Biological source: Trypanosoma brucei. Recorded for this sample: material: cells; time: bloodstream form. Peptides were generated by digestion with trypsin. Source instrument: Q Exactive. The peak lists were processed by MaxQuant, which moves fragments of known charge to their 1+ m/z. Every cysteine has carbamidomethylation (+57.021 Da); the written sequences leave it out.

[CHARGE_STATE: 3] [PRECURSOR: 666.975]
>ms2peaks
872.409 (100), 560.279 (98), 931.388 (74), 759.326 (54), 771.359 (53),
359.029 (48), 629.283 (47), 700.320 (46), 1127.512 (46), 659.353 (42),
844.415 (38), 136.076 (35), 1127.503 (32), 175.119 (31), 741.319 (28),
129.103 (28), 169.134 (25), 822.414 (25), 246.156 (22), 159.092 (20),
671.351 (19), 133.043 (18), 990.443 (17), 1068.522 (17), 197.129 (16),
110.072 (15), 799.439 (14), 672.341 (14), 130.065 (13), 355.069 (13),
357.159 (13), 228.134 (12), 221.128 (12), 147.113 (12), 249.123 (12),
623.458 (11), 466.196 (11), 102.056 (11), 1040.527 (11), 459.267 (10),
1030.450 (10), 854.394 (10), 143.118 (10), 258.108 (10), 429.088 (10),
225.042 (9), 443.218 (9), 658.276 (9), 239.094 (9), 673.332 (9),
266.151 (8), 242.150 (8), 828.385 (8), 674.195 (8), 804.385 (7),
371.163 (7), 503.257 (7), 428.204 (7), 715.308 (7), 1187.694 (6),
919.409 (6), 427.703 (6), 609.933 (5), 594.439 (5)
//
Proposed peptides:
1. ARGDEETLPVCAAGEMHR (99%)
Intensity explained: 53%
Protein's organism: Trypanosoma brucei
Neutral mass: 1997.903 Da
Annotated peaks:
102.056: immonium E
110.072: immonium H
133.043: immonium C(cam)
169.134: internal PV-CO
175.119: y1
197.129: internal PV
258.108: internal AGE
357.159: internal PVC
371.163: b7-H2O++
427.703: b8-H2O++
428.204: b8-H2O++ M+1
443.218: y3
466.196: y8++
629.283: y5
658.276: b6
700.320: y6
741.319: b7-H2O
759.326: b7
771.359: y7
844.415: a8
854.394: b8-H2O
872.409: b8
931.388: y8
1030.450: y9
1068.522: b10
1127.512: y10